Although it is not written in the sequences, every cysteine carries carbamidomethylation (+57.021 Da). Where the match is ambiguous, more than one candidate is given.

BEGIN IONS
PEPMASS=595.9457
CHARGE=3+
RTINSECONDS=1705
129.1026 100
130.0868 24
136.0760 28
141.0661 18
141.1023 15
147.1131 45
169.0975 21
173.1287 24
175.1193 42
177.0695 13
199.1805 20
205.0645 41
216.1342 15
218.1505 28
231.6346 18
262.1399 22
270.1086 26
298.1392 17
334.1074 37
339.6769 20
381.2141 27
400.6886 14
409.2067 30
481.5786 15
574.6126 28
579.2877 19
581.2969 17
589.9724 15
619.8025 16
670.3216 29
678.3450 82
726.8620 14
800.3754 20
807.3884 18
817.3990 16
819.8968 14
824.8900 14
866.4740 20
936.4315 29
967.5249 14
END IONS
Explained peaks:
147.1131: y1+
218.1505: y2+
381.2141: y3+
581.2969: y5+
678.3450: y6+
339.6769: y6++
807.3884: y7+
936.4315: y8+
619.8025: y11++
670.3216: y12++
726.8620: y13++
819.8968: y15++
205.0645: b2+
334.1074: b3+
129.1026: y1-H2O+
130.0868: y1-NH3+
141.0661: b2-CH4SO+
270.1086: b3-CH4SO+
177.0695: a2+
574.6126: precursor-CH4SO+++
141.1023: internal-PA-CO
169.0975: internal-PA
216.1342: internal-SK
298.1392: internal-EPA
136.0760: immonium Y
First choice: M(+15.99)GELTSSKEEPAEYAK - confident, 99%
PTMs: oxidation on M1 | Elemental formula: C75H120N18O30S | Calculated monoisotopic mass: 1784.8138 Da | Precursor error: +0.8 ppm | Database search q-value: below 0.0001 | Protein match: Phasin (Pden_0959, A1B0M6) | Position in protein: 65-80 | Organism: Paracoccus denitrificans | Precursor neutral mass: 1784.815 Da

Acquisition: Sample origin: Paracoccus denitrificans PD1222. Proteolytic enzyme: trypsin. MS/MS acquired on Q Exactive.